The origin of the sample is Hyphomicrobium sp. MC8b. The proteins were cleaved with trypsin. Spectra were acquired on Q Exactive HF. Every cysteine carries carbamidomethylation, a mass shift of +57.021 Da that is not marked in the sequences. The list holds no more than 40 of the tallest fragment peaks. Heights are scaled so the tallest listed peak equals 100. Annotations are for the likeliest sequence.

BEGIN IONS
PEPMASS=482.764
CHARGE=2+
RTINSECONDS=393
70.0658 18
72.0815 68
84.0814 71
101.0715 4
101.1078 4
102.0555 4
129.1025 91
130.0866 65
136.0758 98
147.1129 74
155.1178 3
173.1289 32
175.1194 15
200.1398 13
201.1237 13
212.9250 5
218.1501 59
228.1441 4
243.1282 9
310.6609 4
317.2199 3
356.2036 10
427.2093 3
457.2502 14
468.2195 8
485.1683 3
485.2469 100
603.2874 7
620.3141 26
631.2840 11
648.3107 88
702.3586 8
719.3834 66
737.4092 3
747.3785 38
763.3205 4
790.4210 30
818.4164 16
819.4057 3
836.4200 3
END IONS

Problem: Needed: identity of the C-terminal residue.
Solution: K (lysine).

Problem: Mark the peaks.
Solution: 147.1129 y1 +K; 218.1501 y2 +A; 317.2199 y3 +V; 228.1441 b2 +RA; 356.2036 b3 +Q; 485.2469 b4 +E; 243.1282 b4^2+; 648.3107 b5 +Y; 747.3785 b6 +V; 818.4164 b7 +A; 129.1025 y1-H2O; 130.0866 y1-NH3; 200.1398 y2-H2O; 201.1237 y2-NH3; 468.2195 b4-NH3; 631.2840 b5-NH3; 457.2502 a4; 620.3141 a5; 719.3834 a6; 790.4210 a7; 72.0815 imm(V); 84.0814 imm(K-NH3); 101.0715 imm(Q); 101.1078 imm(K); 102.0555 imm(E); 136.0758 imm(Y)

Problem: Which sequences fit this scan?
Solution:
#1 RAQEYVAK - 99%